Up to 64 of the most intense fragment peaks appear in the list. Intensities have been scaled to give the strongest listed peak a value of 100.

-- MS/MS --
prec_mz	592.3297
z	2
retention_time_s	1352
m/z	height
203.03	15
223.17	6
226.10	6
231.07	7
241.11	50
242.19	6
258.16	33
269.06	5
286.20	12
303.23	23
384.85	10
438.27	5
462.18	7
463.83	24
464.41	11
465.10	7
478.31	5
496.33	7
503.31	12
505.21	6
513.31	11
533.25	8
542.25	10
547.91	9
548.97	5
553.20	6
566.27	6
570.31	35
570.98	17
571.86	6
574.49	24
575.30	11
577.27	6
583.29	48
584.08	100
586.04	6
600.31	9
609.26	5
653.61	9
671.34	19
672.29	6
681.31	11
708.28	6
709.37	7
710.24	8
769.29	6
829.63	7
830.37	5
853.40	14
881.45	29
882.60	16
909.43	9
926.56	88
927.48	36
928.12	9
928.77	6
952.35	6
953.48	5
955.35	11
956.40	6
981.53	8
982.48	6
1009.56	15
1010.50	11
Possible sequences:
#1 TRPGTASPIQR (confident)
Mods: none | Calculated monoisotopic mass: 1182.6469 Da | Explained intensity: 49% | Bond coverage: 5 of 10 | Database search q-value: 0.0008 | Termini: one end was not made by the enzyme | Residues the ladder does not order: T1-R2, P3-A6, S7-P8
Peak annotations: b2-NH3+ 241.11, b2+ 258.16, y2-NH3+ 286.20, y2+ 303.23, b8++ 384.85, y9++ 463.83, y4+ or b5+ 513.31, b6-H2O+ 566.27, precursor-H2O++ 583.29, y5+ 600.31, y6+ or b7+ 671.34, b9+ 881.45, b9+ 13C 882.60, y9-NH3+ 909.43, y9+ 926.56, y9+ 13C 927.48, a10+ 981.53, b10+ 1009.56, b10+ 13C 1010.50

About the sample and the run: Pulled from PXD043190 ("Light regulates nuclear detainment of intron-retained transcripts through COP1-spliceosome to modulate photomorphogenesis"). The analysed material came from Arabidopsis thaliana. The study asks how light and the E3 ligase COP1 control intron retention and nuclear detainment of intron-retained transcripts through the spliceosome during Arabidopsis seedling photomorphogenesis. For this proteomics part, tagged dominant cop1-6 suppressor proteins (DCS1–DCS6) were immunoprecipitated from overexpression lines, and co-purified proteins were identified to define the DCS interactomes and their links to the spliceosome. Recorded for this sample: genotype: DCS5 overexpression (YFP tag); treatment: immunoprecipitation bait DCS5 (YFP tag). Enzyme: trypsin. For these measurements the instrument was Orbitrap Fusion and fragmentation was done by HCD. Fragment m/z values are accurate only to about 0.5.